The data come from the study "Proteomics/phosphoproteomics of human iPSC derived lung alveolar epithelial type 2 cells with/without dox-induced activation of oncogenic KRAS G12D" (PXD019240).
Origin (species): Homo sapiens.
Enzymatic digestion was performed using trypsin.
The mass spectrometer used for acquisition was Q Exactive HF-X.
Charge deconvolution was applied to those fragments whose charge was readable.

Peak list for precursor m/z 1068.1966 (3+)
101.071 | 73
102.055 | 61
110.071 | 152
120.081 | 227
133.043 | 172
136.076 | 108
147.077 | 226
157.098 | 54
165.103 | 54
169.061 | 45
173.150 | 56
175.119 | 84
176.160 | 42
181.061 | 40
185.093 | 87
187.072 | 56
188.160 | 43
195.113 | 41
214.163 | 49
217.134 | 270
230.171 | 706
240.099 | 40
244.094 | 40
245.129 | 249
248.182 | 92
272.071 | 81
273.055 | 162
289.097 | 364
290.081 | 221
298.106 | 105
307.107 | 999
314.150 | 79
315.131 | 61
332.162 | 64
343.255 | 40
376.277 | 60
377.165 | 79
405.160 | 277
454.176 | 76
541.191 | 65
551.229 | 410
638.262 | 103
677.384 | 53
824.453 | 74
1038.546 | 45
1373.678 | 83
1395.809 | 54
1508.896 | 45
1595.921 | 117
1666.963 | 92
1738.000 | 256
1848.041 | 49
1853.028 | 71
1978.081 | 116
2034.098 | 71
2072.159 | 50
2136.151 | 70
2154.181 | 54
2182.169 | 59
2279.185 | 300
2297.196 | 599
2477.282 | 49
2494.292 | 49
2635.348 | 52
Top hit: EGEQDAASLK[TMT6plex]DVFK[TMT6plex]GFDPTASPFC[Carbamidomethyl]Q
Probability correct: 90%
Modifications: a TMT 6/10/11-plex tag on K10, a TMT 6/10/11-plex tag on K14 and carbamidomethylation on C24
Formula: C136[13C]8H218N32[15N]2O46S
Theoretical neutral mass: 3201.5694 Da
Precursor mass error: -0.5 ppm
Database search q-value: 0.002
Source protein: Zinc finger CCCH domain-containing protein 4 (ZC3H4, Q9UPT8)
Organism: Homo sapiens
Neutral mass: 3201.568 Da
Residues whose order the peaks leave open: E1-G2, E3-D11, V12-G15, F16-T19
Marked peaks: imm(Q) at 101.071, a1+ at 102.055, imm(F) at 120.081, imm(C(cam)) at 133.043, y1+ at 147.077, b2-H2O+ at 169.061, b2+ at 187.072, cleaved tag at 230.171, y2-H2O+ at 289.097, y2-NH3+ at 290.081, b3-H2O+ at 298.106, y2+ at 307.107, internal SPF-H2O at 314.150, internal GEQ at 315.131, internal SPF at 332.162, internal PFC[Carbamidomethyl] at 405.160, y3+ at 454.176, b5-H2O+ at 541.191, y4+ at 551.229, y5+ at 638.262, internal K[TMT6plex]GFD at 677.384, b11+ at 1373.678, b15+ at 2034.098, b17-NH3+ at 2279.185, b19-NH3+ at 2477.282, b19+ at 2494.292, b21-NH3+ at 2635.348